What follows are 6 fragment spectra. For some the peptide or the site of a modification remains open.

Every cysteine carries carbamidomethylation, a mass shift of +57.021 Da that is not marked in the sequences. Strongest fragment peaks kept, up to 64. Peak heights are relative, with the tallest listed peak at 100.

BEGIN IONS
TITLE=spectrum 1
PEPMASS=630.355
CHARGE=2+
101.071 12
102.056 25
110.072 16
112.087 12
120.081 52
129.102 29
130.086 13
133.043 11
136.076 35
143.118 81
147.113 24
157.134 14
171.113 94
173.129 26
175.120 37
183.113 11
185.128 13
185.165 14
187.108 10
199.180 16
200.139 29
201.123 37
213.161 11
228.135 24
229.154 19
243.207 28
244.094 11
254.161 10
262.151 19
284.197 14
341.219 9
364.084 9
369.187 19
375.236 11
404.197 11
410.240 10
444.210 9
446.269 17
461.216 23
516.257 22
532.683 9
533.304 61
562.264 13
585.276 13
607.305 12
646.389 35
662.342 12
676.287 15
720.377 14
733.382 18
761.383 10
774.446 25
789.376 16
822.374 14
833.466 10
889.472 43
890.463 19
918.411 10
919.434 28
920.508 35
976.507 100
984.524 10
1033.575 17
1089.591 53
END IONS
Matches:
  AVLSDQLSALSR (99%)
Elemental formula: C53H94N16O19
Matched intensity: 42%
Matched peaks:
175.12  y1
262.15  y2
375.24  y3
446.27  y4
533.30  y5
646.39  y6
774.45  y7
889.47  y8
976.51  y9
1089.59  y10
171.11  b2
284.20  b3
143.12  a2
444.21  int(LSDQ)
101.07  imm(Q)
112.09  imm(R-NH3)

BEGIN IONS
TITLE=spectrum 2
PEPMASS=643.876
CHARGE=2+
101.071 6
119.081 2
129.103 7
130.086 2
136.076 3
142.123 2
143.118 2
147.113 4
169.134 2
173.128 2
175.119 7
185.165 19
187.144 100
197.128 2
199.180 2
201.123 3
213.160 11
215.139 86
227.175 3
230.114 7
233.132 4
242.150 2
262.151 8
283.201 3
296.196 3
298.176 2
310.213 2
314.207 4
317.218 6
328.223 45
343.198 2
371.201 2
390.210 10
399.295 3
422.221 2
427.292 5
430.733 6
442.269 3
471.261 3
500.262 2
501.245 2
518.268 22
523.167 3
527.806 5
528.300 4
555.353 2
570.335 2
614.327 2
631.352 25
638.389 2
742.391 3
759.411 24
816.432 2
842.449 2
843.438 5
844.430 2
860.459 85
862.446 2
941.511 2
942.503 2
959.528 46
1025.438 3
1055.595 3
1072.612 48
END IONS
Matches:
  TILVTQLQQSR (99%)
Elemental formula: C55H99N17O18
Matched intensity: 92%
Protein's organism: Burkholderia thailandensis
Matched peaks:
175.12  y1
262.15  y2
390.21  y3
518.27  y4
631.35  y5
759.41  y6
860.46  y7
430.73  y7 2+
959.53  y8
1072.61  y9
215.14  b2
328.22  b3
427.29  b4
500.26  y4-H2O
501.25  y4-NH3
614.33  y5-NH3
742.39  y6-NH3
371.20  y6-H2O 2+
842.45  y7-H2O
843.44  y7-NH3
422.22  y7-NH3 2+
941.51  y8-H2O
942.50  y8-NH3
471.26  y8-H2O 2+
527.81  y9-H2O 2+
528.30  y9-NH3 2+
197.13  b2-H2O
310.21  b3-H2O
638.39  b6-H2O
187.14  a2
399.30  a4
173.13  int(VT-CO)
185.17  int(LV-CO)
199.18  int(IL-CO)
201.12  int(VT)
213.16  int(LV)
227.18  int(IL)
230.11  int(TQ)
242.15  int(QL)
296.20  int(LVT-H2O)
314.21  int(LVT)
343.20  int(TQL)
442.27  int(LVTQ)
101.07  imm(Q)

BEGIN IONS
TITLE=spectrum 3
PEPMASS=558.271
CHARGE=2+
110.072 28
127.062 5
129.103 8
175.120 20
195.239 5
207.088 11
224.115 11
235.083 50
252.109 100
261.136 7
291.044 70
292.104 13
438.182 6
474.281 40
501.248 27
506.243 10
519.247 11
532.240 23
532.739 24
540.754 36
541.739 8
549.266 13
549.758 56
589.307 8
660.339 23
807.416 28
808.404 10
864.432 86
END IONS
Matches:
  NHGFADGNKR (99%)
Elemental formula: C46H70N18O15
Matched intensity: 69%
Protein's organism: Burkholderia thailandensis
Matched peaks:
175.12  y1
474.28  y4
589.31  y5
660.34  y6
807.42  y7
864.43  y8
501.25  y9 2+
252.11  b2
235.08  b2-NH3
292.10  b3-NH3
438.18  b4-H2O
224.12  a2
549.27  prec-H2O 2+
549.76  prec-NH3 2+
110.07  imm(H)

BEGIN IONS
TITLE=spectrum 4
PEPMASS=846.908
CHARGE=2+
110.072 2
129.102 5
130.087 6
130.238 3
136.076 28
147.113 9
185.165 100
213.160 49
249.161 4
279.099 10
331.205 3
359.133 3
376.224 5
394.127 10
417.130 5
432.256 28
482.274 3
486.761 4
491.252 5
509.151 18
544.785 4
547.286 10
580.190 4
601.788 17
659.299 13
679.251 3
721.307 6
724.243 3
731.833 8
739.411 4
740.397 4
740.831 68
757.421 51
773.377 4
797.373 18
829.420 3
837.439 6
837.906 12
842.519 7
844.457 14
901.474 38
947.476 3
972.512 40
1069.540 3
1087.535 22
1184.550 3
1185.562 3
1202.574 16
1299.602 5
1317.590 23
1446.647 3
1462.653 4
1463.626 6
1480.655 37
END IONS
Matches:
  VIYDDDAGSPLDREK (99%)
Elemental formula: C72H113N19O28
Matched intensity: 91%
Protein's organism: Burkholderia thailandensis
Matched peaks:
147.11  y1
432.26  y3
547.29  y4
757.42  y6
844.46  y7
901.47  y8
972.51  y9
486.76  y9 2+
1087.54  y10
1202.57  y11
601.79  y11 2+
1317.59  y12
659.30  y12 2+
1480.66  y13
740.83  y13 2+
797.37  y14 2+
213.16  b2
376.22  b3
491.25  b4
721.31  b6
129.10  y1-H2O
130.09  y1-NH3
739.41  y6-H2O
740.40  y6-NH3
1069.54  y10-H2O
1184.55  y11-H2O
1462.65  y13-H2O
1463.63  y13-NH3
731.83  y13-H2O 2+
185.17  a2
837.91  prec-H2O 2+
279.10  int(YD)
394.13  int(YDD)
482.27  int(PLDR)
509.15  int(YDDD)
136.08  imm(Y)
1185.56  y11-H2O 13C

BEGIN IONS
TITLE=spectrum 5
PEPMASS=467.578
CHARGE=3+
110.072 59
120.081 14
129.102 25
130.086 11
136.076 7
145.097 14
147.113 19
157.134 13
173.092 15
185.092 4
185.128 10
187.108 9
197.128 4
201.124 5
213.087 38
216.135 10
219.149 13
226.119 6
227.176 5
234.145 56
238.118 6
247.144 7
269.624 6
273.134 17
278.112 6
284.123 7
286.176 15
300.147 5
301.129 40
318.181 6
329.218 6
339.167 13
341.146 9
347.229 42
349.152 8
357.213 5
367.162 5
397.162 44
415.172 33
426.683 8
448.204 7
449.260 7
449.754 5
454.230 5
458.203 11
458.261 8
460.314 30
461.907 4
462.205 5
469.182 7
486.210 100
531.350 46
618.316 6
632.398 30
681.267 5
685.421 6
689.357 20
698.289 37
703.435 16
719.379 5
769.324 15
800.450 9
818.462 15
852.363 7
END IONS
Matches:
  HYNAPDATAILSK (99%)
Elemental formula: C62H97N17O20
Matched intensity: 84%
Protein's organism: Burkholderia thailandensis
Matched peaks:
147.11  y1
234.15  y2
347.23  y3
460.31  y4
531.35  y5
632.40  y6
703.44  y7
818.46  y8
458.26  y9 2+
301.13  b2
415.17  b3
486.21  b4
698.29  b6
769.32  b7
129.10  y1-H2O
130.09  y1-NH3
216.14  y2-H2O
329.22  y3-H2O
685.42  y7-H2O
800.45  y8-H2O
449.26  y9-H2O 2+
397.16  b3-H2O
469.18  b4-NH3
681.27  b6-NH3
852.36  b8-H2O
426.68  b8-H2O 2+
462.21  b9-H2O 2+
273.13  a2
145.10  int(AT-CO)
157.13  int(AI-CO)
173.09  int(AT)
185.09  int(PD-CO)
185.13  int(AI)
201.12  int(LS)
213.09  int(PD)
227.18  int(IL)
278.11  int(YN)
284.12  int(APD)
286.18  int(TAI)
349.15  int(YNA)
357.21  int(ATAI)
110.07  imm(H)
136.08  imm(Y)

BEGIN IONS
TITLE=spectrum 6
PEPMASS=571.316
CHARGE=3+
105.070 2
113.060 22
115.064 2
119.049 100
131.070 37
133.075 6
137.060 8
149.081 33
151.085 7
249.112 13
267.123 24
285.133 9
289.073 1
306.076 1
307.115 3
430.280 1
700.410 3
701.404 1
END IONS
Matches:
  TDVVQAVADIGAAAAALR (60%)
  another sequence or form (40%)
Matched peaks:
430.28  y4
700.41  y8

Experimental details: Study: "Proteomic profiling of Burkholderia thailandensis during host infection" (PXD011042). Species listed for the study: Homo sapiens and Burkholderia thailandensis. Digestion protease: trypsin. Mass spectrometer: Q Exactive.